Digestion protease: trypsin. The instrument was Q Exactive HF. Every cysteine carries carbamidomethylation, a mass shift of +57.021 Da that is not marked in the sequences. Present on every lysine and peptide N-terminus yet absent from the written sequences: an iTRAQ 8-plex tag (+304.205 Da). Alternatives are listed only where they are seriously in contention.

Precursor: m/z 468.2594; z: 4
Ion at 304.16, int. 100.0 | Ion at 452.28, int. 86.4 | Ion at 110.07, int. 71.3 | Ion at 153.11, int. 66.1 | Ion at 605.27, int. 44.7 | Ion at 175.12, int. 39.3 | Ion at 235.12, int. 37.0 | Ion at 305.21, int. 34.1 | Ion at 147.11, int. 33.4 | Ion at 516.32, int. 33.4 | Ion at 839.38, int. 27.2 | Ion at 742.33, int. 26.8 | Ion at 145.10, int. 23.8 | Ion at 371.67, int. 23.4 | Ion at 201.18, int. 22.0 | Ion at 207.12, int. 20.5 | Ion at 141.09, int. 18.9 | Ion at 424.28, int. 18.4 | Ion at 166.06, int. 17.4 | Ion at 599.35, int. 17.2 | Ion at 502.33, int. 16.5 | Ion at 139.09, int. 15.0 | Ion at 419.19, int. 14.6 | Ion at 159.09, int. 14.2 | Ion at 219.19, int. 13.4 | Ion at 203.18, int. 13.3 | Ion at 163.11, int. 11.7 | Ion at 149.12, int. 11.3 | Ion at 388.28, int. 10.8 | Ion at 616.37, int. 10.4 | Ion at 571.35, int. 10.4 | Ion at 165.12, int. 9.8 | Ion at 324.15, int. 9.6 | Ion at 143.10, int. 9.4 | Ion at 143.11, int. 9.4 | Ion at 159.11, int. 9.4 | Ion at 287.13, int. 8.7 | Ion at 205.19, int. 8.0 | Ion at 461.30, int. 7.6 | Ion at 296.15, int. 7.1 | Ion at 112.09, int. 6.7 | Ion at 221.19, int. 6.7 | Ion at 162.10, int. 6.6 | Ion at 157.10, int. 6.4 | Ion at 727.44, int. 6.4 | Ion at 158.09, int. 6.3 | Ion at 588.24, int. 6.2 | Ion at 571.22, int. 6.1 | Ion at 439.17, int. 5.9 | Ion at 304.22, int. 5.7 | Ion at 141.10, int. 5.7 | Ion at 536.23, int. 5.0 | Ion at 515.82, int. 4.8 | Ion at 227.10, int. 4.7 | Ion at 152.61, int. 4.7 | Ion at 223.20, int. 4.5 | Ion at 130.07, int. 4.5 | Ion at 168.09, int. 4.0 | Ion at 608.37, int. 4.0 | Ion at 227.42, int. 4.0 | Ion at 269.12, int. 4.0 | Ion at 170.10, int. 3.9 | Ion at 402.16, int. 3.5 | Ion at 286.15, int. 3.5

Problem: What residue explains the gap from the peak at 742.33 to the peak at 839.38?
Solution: Observed 97.05, residue mass 97.05, matched to proline (P).

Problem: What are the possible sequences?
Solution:
1. FFKPHWDER: 0.99

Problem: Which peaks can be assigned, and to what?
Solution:
175.12  y1
304.16  y2
419.19  y3
605.27  y4
742.33  y5
371.67  y5(2+)
839.38  y6
452.28  b1
599.35  b2
516.32  b3(2+)
158.09  y1-17
286.15  y2-18
287.13  y2-17
402.16  y3-17
588.24  y4-17
424.28  a1
571.35  a2
207.12  int. PH-28
235.12  int. PH
296.15  int. HW-28
324.15  int. HW
439.17  int. HWD
536.23  int. PHWD
110.07  immonium H
112.09  immonium R-17
159.09  immonium W
305.21  whole tag

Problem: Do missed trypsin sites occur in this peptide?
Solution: No, none.

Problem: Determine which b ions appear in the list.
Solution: b1, b2 and b3.

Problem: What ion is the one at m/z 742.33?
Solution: The peak at m/z 742.33 is assigned to y5, which represents the last 5 residues (HWDER), charge 1+.